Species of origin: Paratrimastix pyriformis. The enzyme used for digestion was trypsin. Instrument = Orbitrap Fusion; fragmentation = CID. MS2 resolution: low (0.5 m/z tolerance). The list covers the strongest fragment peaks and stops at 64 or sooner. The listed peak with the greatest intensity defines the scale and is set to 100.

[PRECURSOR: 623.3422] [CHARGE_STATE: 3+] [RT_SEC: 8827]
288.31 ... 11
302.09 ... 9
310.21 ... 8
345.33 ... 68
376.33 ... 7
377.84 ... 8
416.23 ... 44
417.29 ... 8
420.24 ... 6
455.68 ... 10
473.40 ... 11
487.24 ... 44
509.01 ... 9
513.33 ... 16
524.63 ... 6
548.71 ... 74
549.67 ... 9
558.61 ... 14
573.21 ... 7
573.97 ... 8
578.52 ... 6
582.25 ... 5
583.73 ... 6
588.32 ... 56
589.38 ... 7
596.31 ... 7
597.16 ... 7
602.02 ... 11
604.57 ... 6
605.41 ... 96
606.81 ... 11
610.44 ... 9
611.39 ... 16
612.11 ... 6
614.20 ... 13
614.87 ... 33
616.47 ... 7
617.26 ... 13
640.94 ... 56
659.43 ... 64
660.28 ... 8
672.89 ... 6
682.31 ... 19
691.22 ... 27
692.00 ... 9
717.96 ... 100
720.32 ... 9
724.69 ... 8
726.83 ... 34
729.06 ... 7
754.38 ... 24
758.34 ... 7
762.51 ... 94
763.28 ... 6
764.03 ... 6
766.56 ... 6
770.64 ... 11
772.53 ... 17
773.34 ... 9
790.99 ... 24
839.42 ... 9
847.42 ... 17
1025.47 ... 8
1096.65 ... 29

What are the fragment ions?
{"288.31": "y2", "345.33": "y3", "377.84": "y8-H2O++", "416.23": "y4", "417.29": "y4 iso1", "487.24": "y5", "548.71": "b8++", "588.32": "y6", "589.38": "y6 iso1", "605.41": "b9++", "611.39": "b3", "640.94": "b10++", "659.43": "y7", "660.28": "y7 iso1", "717.96": "b12-H2O++", "726.83": "b12++", "762.51": "b13++", "772.53": "y8", "773.34": "y8 iso1", "790.99": "b14++", "839.42": "b5", "847.42": "b15++", "1025.47": "b7", "1096.65": "b8"}

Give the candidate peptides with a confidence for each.
[+229.1629]-FYAIDADAIATAAGLR [0.99]